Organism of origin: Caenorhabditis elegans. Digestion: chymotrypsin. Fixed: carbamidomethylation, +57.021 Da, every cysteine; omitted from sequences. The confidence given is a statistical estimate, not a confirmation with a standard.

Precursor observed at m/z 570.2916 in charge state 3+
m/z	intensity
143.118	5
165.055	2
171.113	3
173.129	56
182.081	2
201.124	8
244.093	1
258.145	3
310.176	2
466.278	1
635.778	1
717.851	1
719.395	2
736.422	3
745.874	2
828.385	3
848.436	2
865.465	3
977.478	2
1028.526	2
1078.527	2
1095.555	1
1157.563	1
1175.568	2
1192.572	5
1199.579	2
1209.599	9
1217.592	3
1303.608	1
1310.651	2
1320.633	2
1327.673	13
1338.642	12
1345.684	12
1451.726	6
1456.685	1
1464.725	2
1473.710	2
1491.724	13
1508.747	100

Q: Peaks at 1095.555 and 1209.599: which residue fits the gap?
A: Observed 114.044, residue mass 114.043, matched to asparagine (N).

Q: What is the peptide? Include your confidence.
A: SIGLENTEENRRKY (almost certain, 99%)

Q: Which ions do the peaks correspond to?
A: 1508.747 y12, 173.129 a2, 1491.724 y12-NH3, 1338.642 y10, 1209.599 y9, 201.124 b2, 1451.726 y11, 1192.572 y9-NH3, 143.118 int IG-CO, 258.145 b3, 171.113 int IG, 865.465 y6, 736.422 y5, 745.874 y12-H2O++, 1078.527 y8-NH3, 182.081 y1, 1320.633 y10-H2O, 848.436 y6-NH3, 977.478 y7-NH3, 719.395 y5-NH3, 310.176 y2, 466.278 y3, 717.851 y11-NH3++, 1095.555 y8, 244.093 int EN

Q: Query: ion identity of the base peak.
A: m/z 1508.747: y12, the last 12 residues (GLENTEENRRKY), charge 1+.

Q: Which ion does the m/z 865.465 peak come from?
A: That peak, m/z 865.465, is y6: the last 6 residues (ENRRKY), charge 1+.